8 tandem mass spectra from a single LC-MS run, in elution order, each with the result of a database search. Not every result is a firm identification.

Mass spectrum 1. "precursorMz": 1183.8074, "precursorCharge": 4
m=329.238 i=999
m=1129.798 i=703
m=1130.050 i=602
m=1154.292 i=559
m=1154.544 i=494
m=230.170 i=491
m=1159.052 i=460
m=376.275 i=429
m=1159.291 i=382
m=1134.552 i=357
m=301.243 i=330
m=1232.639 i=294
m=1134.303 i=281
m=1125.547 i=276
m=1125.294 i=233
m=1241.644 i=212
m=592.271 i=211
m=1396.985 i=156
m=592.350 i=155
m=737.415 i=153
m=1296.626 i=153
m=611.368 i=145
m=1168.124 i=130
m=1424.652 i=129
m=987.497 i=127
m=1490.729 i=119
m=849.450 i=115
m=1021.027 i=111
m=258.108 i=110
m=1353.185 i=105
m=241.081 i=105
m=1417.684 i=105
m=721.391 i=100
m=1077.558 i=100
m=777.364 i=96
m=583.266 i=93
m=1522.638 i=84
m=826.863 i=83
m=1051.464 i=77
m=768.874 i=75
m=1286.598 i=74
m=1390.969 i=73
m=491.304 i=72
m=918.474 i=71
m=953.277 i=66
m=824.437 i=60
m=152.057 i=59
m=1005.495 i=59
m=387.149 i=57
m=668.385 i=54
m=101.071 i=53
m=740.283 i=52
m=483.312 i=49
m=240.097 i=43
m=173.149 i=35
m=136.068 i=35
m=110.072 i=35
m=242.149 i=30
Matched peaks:
- y1, 376.28
- y2, 491.30
- y3, 592.35
- y4, 721.39
- y5, 849.45
- b1, 329.24
- b3, 483.31
- b4, 611.37
- b5, 668.39
- b8, 1051.46
- y6-H3PO4, 918.47
- y7-H3PO4, 1005.50
- y18-H3PO4++, 1241.64
- b6-H3PO4, 737.42
- b7-H3PO4, 824.44
- b11-H3PO4, 1296.63
- b23-H3PO4++, 1490.73
- a1, 301.24
- int(QEE), 387.15
- immonium Q, 101.07
- immonium H, 110.07
- whole tag, 230.17
Possible sequences: {"[+229.1629]-VPGQGS[+79.9663]SEDDLQEEEQIEQAIK[+229.1629]EHLNQGSS[+79.9663]QETDK[+229.1629] at M+2": 0.60, "[+229.1629]-VPGQGSS[+79.9663]EDDLQEEEQIEQAIK[+229.1629]EHLNQGSS[+79.9663]QETDK[+229.1629] at M+2": 0.15, "[+229.1629]-VPGQGS[+79.9663]SEDDLQEEEQIEQAIK[+229.1629]EHLNQGS[+79.9663]SQETDK[+229.1629] at M+2": 0.15}
The peaks do not settle the modification site.
Measured neutral mass: 4731.200 Da (M+2 peak)

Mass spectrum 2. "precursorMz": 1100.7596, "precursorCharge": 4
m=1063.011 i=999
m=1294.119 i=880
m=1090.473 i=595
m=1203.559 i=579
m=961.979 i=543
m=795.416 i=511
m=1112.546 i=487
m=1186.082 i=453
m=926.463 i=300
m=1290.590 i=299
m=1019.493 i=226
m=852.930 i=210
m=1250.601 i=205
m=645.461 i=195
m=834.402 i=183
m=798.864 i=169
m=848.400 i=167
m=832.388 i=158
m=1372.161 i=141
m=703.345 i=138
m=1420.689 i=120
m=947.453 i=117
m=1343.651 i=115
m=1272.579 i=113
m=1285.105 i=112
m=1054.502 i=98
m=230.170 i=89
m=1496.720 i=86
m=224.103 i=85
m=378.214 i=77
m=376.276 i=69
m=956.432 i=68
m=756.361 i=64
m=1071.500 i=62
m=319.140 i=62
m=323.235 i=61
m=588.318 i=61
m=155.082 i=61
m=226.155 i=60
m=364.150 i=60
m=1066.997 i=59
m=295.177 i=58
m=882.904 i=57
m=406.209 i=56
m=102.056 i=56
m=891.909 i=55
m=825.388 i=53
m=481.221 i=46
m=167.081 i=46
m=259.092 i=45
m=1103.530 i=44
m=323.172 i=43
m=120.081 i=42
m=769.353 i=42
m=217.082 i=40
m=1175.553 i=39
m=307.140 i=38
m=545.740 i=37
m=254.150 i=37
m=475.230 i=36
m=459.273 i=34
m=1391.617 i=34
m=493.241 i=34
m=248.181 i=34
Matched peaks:
- y1, 376.28
- y3, 645.46
- y3++, 323.24
- y19+++, 834.40
- b2, 459.27
- b3, 588.32
- b4, 703.35
- b5, 832.39
- b7, 1090.47
- b8, 1203.56
- b9, 1290.59
- y16-H2O++, 1054.50
- b9-H2O, 1272.58
- int(PGV), 254.15
- int(SEF), 364.15
- immonium E, 102.06
- immonium F, 120.08
- whole tag, 230.17
Possible sequences: {"[+229.1629]-TQEDEEEISTS[+79.9663]PGVSEFVSDAFDAC[+58.0055]NLNQEDLRK[+229.1629] at M+1": 0.45, "[+229.1629]-TQEDEEEISTSPGVSEFVS[+79.9663]DAFDAC[+58.0055]NLNQEDLRK[+229.1629] at M+1": 0.30, "[+229.1629]-TQEDEEEISTSPGVS[+79.9663]EFVSDAFDAC[+58.0055]NLNQEDLRK[+229.1629] at M+1": 0.05}
The peaks do not settle the modification site.
Measured neutral mass: 4399.009 Da (M+1 peak)

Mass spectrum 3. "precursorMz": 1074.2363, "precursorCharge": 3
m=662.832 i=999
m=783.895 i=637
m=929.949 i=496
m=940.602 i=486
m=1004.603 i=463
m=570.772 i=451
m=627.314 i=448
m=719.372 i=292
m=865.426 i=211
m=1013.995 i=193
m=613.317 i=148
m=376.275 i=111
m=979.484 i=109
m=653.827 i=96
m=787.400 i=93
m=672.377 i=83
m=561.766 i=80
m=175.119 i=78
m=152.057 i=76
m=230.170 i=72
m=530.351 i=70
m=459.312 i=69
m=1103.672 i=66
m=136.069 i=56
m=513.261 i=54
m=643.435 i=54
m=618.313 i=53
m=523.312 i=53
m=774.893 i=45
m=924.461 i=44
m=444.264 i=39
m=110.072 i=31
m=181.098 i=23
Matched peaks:
- y1, 376.28
- y2, 523.31
- y7, 1004.60
- y8, 1103.67
- b2, 444.26
- b4, 672.38
- b5, 787.40
- b6, 924.46
- b7++, 513.26
- b8++, 570.77
- b9++, 627.31
- b10++, 662.83
- b11++, 719.37
- b12++, 783.90
- b13++, 865.43
- b14++, 929.95
- b15++, 979.48
- y2-CH4SO, 459.31
- y3-CH4SO, 530.35
- y4-CH4SO, 643.44
- y7-CH4SO, 940.60
- b8-H2O++, 561.77
- b9-H2O++, 618.31
- b10-H2O++, 653.83
- b12-H2O++, 774.89
- b16-H2O++, 1014.00
- immonium H, 110.07
- whole tag, 230.17
Possible sequences: {"[+229.1629]-VDIDDHTDLAIEYEVSAVPTVLAM[+15.9949]K[+229.1629] at M+2": 0.99}
Measured neutral mass: 3219.687 Da (M+2 peak)

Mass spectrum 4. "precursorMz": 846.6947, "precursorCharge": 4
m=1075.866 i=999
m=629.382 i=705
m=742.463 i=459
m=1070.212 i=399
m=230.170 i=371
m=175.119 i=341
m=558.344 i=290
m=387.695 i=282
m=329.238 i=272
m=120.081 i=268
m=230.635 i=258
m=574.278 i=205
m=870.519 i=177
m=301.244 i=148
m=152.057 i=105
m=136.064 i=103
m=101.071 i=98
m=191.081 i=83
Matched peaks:
- y1, 175.12
- y3++, 230.64
- y6++, 387.70
- y9++, 574.28
- b1, 329.24
- b3, 558.34
- b4, 629.38
- b5, 742.46
- b6, 870.52
- b23+++, 1070.21
- a1, 301.24
- immonium Q, 101.07
- immonium F, 120.08
- whole tag, 230.17
Possible sequences: {"[+229.1629]-VTQAIQSFC[+58.0055]LEK[+229.1629]IEEMLENAERER at M+1": 0.90}
Measured neutral mass: 3382.750 Da (M+1 peak)

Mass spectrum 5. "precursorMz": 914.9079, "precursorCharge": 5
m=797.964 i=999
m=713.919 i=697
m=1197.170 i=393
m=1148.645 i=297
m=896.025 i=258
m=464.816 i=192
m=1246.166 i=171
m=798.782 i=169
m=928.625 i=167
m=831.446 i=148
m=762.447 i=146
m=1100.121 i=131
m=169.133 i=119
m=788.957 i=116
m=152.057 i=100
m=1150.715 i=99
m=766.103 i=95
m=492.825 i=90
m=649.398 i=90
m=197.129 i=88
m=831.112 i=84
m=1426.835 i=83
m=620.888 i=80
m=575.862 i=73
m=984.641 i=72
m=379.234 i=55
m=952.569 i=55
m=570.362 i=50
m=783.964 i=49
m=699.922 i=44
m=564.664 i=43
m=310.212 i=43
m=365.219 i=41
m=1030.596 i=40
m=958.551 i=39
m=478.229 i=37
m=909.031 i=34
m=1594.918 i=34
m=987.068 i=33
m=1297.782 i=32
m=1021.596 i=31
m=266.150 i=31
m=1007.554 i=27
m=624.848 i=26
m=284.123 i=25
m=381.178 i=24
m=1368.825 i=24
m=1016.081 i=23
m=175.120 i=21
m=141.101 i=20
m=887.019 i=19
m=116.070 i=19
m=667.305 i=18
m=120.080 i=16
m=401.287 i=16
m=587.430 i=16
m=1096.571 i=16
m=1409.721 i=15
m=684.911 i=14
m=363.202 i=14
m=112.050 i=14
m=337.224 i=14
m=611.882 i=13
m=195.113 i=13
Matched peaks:
- y1, 175.12
- y3, 401.29
- y6, 984.64
- y6++, 492.83
- y8++, 624.85
- y15++, 1007.55
- y20++, 1246.17
- y20+++, 831.11
- b1, 587.43
- b4, 928.63
- b4++, 464.82
- b6++, 570.36
- b7++, 620.89
- b8, 1297.78
- b8++, 649.40
- b9, 1426.84
- b9++, 713.92
- b10++, 762.45
- b11, 1594.92
- b11++, 797.96
- b13++, 896.03
- b14++, 952.57
- y8-H3PO4, 1150.72
- y8-H3PO4++, 575.86
- y10-H3PO4, 1368.83
- y10-H3PO4++, 684.91
- y14-H3PO4++, 909.03
- y16-H3PO4++, 1016.08
- y18-H3PO4++, 1100.12
- y19-H3PO4++, 1148.65
- y20-H3PO4++, 1197.17
- b7-H2O++, 611.88
- b11-H2O++, 788.96
- b13-H2O++, 887.02
- b16-H2O++, 1030.60
- int(PV-CO), 169.13
- int(PP), 195.11
- int(PV), 197.13
- int(PAP), 266.15
- int(GEP), 284.12
- int(PVL), 310.21
- int(PPPA), 363.20
- int(PAPV), 365.22
- int(PPAD), 381.18
- int(PPPAD), 478.23
- immonium F, 120.08
- y20+++ 13C, 831.45
Possible sequences: {"[+229.1629]-K[+229.1629]ILDPNTGEPAPVLSSPPPADVSTFLAFPS[+79.9663]PEK[+229.1629]LLR at M+2": 0.99}
Measured neutral mass: 4569.503 Da (M+2 peak)

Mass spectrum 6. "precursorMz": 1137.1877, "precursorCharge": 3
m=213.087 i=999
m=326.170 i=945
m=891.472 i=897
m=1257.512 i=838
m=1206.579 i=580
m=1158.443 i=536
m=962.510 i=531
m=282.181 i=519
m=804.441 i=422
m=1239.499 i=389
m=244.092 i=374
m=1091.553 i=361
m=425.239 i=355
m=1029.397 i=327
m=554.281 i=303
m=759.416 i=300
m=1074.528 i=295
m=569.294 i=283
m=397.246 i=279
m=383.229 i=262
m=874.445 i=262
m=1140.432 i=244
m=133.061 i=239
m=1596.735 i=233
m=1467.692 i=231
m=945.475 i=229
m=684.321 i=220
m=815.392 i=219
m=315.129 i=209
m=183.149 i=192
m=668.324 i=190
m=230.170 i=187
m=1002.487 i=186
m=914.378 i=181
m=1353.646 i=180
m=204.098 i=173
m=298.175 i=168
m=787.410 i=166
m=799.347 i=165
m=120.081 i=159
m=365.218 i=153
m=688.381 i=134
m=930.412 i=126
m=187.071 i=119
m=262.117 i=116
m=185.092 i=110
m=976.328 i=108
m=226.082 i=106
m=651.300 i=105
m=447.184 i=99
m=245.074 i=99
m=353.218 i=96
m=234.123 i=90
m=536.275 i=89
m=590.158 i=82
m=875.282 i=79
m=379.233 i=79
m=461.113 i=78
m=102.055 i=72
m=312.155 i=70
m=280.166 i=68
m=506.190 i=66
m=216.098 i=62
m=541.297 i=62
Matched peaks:
- y1, 133.06
- y2, 204.10
- y4, 447.18
- y5, 804.44
- y6, 891.47
- y7, 962.51
- y8, 1091.55
- y9, 1206.58
- y10, 1353.65
- y11, 1467.69
- y12, 1596.74
- y2-NH3, 187.07
- y3-H2O, 315.13
- y5-NH3, 787.41
- y6-NH3, 874.45
- y8-NH3, 1074.53
- y10-H2O++, 668.32
- int(VPD), 312.16
- int(EVP), 326.17
- int(VPDL), 425.24
- int(DDDD), 461.11
- int(ENFD), 506.19
- int(PDLVE), 554.28
- int(SK[+229.1629]NE), 688.38
- immonium E, 102.06
- immonium F, 120.08
- whole tag, 230.17
Possible sequences: {"[+229.1629]-LATGEDDDDEVPDLVENFDEASK[+229.1629]NEAN": 0.90}
Measured neutral mass: 3408.541 Da | Cleavage: one end was not made by the enzyme

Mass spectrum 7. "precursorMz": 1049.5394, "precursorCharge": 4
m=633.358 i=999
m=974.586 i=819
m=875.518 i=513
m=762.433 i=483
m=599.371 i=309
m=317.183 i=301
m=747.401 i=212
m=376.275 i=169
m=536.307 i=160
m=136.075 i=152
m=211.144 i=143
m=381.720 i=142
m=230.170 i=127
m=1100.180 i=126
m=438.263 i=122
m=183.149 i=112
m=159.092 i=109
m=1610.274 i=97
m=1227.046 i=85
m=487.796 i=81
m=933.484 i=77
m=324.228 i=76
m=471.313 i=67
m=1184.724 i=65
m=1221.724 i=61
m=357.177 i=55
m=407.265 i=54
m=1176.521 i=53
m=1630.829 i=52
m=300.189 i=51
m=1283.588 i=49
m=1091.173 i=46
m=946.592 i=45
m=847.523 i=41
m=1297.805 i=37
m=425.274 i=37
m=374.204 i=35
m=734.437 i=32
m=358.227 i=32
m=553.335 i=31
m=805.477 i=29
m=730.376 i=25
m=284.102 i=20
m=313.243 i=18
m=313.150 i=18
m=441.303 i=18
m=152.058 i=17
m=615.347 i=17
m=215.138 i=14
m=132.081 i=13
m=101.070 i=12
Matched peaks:
- y1, 376.28
- b2, 358.23
- b3, 471.31
- b4, 599.37
- b5, 762.43
- b6, 875.52
- b7, 974.59
- b9, 1184.72
- b10, 1297.81
- b16++, 1100.18
- b18++, 1221.72
- b25++, 1630.83
- y4-H2O, 730.38
- b16-H2O++, 1091.17
- a5, 734.44
- a6, 847.52
- a7, 946.59
- int(PI-CO), 183.15
- int(PI), 211.14
- int(LT), 215.14
- int(PIL), 324.23
- int(PILT), 425.27
- int(PILTQ), 553.34
- immonium Q, 101.07
- immonium Y, 136.08
- immonium W, 159.09
- whole tag, 230.17
Possible sequences: {"[+229.1629]-GALQYLVPILTQTLTK[+229.1629]QDENDDDDDWNPC[+58.0055]K[+229.1629] at M+1": 0.85}
Measured neutral mass: 4194.128 Da (M+1 peak)

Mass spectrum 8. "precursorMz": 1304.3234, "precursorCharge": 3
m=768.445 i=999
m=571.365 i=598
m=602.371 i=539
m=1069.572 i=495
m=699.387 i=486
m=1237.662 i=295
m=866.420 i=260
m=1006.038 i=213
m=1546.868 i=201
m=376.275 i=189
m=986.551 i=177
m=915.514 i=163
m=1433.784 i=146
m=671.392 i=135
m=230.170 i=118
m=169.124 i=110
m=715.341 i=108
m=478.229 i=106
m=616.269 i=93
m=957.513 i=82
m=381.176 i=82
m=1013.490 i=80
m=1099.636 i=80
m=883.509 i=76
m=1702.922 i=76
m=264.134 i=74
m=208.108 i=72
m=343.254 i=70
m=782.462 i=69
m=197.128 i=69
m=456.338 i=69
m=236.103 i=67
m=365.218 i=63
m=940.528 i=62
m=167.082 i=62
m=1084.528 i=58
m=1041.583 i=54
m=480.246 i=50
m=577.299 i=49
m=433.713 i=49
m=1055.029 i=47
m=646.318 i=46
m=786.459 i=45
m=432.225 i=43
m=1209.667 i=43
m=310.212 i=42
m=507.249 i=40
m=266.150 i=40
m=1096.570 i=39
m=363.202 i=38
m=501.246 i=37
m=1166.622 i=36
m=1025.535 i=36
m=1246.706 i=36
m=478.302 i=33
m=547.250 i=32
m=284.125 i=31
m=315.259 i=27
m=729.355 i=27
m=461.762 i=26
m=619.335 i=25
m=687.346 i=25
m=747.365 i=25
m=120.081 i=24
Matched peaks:
- y1, 376.28
- y3, 602.37
- y5, 866.42
- y5++, 433.71
- y6, 1013.49
- y6++, 507.25
- y7, 1084.53
- y17++, 1055.03
- b1, 343.25
- b2, 456.34
- b3, 571.37
- b5, 782.46
- b6, 883.51
- b7, 940.53
- b8, 1069.57
- b9, 1166.62
- b10, 1237.66
- b12, 1433.78
- b13, 1546.87
- y4-H3PO4, 671.39
- y5-H3PO4, 768.45
- y6-H3PO4, 915.51
- y7-H3PO4, 986.55
- y8-H3PO4, 1099.64
- y9-H3PO4, 1246.71
- y16-H3PO4++, 957.51
- y17-H3PO4++, 1006.04
- b15-H3PO4, 1702.92
- a1, 315.26
- a8, 1041.58
- a10, 1209.67
- int(PV), 197.13
- int(PAP), 266.15
- int(GEP), 284.13
- int(PVL), 310.21
- int(PPPA), 363.20
- int(PAPV), 365.22
- int(PPAD), 381.18
- int(PPPAD), 478.23
- int(PAPVL), 478.30
- int(PPADV), 480.25
- int(PPPADV), 577.30
- immonium F, 120.08
- whole tag, 230.17
Possible sequences: {"[+229.1629]-ILDPNTGEPAPVLSS[+79.9663]PPPADVSTFLAFPS[+79.9663]PEK[+229.1629] at M+2": 0.90, "[+229.1629]-ILDPNTGEPAPVLS[+79.9663]SPPPADVSTFLAFPS[+79.9663]PEK[+229.1629] at M+2": 0.10}
The peaks do not settle the modification site.
Measured neutral mass: 3909.948 Da (M+2 peak)

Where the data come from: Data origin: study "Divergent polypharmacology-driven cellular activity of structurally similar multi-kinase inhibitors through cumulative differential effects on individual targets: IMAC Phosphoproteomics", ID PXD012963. Sample species: Homo sapiens. Peptides were produced with trypsin as the protease. MS used: Q Exactive.